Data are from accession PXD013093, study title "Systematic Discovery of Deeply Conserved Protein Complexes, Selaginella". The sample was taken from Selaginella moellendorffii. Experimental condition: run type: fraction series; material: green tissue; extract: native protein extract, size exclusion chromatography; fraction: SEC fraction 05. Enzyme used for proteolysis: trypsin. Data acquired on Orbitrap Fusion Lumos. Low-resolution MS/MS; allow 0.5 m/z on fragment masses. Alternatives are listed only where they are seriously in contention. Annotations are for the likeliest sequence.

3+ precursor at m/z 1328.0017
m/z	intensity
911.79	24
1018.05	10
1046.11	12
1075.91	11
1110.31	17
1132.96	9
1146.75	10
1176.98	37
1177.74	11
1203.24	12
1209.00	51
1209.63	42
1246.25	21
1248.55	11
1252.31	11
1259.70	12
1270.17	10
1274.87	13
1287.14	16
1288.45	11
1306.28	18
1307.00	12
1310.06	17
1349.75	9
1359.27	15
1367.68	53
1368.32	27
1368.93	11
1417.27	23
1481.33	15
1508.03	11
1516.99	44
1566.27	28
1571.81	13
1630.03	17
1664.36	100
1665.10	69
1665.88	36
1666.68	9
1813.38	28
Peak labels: -
Best match: unassigned
Measured neutral mass: 3980.983 Da